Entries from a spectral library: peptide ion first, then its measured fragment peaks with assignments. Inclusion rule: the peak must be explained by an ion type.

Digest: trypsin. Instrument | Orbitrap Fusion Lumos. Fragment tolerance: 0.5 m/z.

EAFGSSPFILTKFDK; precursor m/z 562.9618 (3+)
#1 173.20 104 = a2
#2 201.21 72 = b2
#3 262.23 44 = y2
#4 330.22 113 = b3-H2O
#5 387.25 49 = b4-H2O
#6 409.27 92 = y3
#7 490.65 133 = y13-H2O+++ or y13-NH3+++
#8 492.34 30 = b5
#9 496.70 123 = y13+++
#10 506.28 56 = y8++
#11 525.30 33 = b10++
#12 537.34 103 = y4
#13 554.93 967 = y9++
#14 589.43 158 = y10-H2O++
#15 598.62 459 = y10++
#16 620.36 38 = y5-H2O
#17 638.45 276 = y5
#18 641.87 153 = y11++
#19 661.63 234 = y12-H2O++
#20 670.65 999 = y12++
#21 744.17 365 = y13++
#22 751.58 635 = y6
#23 779.64 47 = y14++
#24 823.46 32 = b8
#25 864.55 399 = y7
#26 1011.62 283 = y8
#27 1108.66 586 = y9
#28 1195.70 71 = y10
#29 1282.75 36 = y11
#30 1339.77 56 = y12
How sure: near certain

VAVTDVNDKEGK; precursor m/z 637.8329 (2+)
#1 171.07 158 = b2
#2 204.12 48 = y2
#3 270.21 67 = b3
#4 316.24 29 = y3-NH3
#5 333.22 23 = y3
#6 371.21 38 = b4
#7 458.36 23 = a5
#8 461.29 84 = y4
#9 468.24 28 = b5-H2O
#10 486.27 72 = b5
#11 503.03 372 = y9++
#12 544.06 111 = y10-H2O++
#13 552.95 384 = y10++
#14 567.28 67 = b6-H2O
#15 568.14 27 = b6-H2O isotope
#16 576.27 62 = y5
#17 585.43 85 = b6
#18 628.68 189 = p-H2O++
#19 690.38 205 = y6
#20 771.44 29 = y7-H2O
#21 789.47 221 = y7
#22 886.55 37 = y8-H2O
#23 904.44 384 = y8
#24 987.51 116 = y9-H2O
#25 1005.53 999 = y9
#26 1071.61 71 = b10
#27 1086.67 45 = y10-H2O
#28 1104.57 406 = y10
#29 1128.53 31 = b11
#30 1175.65 119 = y11
How sure: near certain